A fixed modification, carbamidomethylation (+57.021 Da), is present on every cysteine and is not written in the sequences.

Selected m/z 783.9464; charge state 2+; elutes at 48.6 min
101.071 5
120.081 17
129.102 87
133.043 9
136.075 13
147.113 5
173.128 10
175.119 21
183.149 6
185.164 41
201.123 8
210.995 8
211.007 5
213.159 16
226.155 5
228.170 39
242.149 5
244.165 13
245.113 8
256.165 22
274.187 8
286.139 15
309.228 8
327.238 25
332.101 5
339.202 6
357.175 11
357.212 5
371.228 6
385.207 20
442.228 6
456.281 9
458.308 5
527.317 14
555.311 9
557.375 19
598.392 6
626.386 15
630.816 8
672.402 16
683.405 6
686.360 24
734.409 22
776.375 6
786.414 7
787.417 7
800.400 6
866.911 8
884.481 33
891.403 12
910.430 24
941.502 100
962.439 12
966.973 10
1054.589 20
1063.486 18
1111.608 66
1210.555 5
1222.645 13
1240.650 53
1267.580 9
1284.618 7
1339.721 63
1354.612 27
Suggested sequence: VKVEGLGPDDVAIVR, probability 0.99
Modified residues: none
Calculated monoisotopic mass: 1565.8777 Da
Precursor mass error: +0.3 ppm
Intensity explained: 57%
Bonds covered: 12 of 14
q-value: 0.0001
Neutral mass: 1565.878 Da
What each peak is:
101.071 5 unknown
120.081 17 unknown
129.102 87 unknown
133.043 9 unknown
136.075 13 unknown
147.113 5 unknown
173.128 10 unknown
175.119 21 y1
183.149 6 unknown
185.164 41 int IV-CO
201.123 8 unknown
210.995 8 unknown
211.007 5 unknown
213.159 16 int IV
226.155 5 unknown
228.170 39 b2
242.149 5 unknown
244.165 13 unknown
245.113 8 unknown
256.165 22 unknown
274.187 8 y2
286.139 15 int VEG
309.228 8 b3-H2O
327.238 25 b3
332.101 5 unknown
339.202 6 int KVE-H2O
357.175 11 int EGLG
357.212 5 int KVE
371.228 6 unknown
385.207 20 unknown
442.228 6 unknown
456.281 9 b4
458.308 5 y4
527.317 14 unknown
555.311 9 unknown
557.375 19 y5
598.392 6 a6
626.386 15 b6
630.816 8 unknown
672.402 16 y6
683.405 6 b7
686.360 24 unknown
734.409 22 y14++
776.375 6 unknown
786.414 7 unknown
787.417 7 unknown
800.400 6 unknown
866.911 8 unknown
884.481 33 y8
891.403 12 unknown
910.430 24 unknown
941.502 100 y9
962.439 12 unknown
966.973 10 unknown
1054.589 20 y10
1063.486 18 unknown
1111.608 66 y11
1210.555 5 unknown
1222.645 13 y12-H2O
1240.650 53 y12
1267.580 9 unknown
1284.618 7 unknown
1339.721 63 y13
1354.612 27 unknown

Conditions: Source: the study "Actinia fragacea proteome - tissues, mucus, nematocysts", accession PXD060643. Sample species: Actinia fragacea. Sample details: material: nematocysts; extract: SDT buffer protein extract, trypsin digest. Protein digestion was performed with trypsin. The instrument was Q Exactive HF.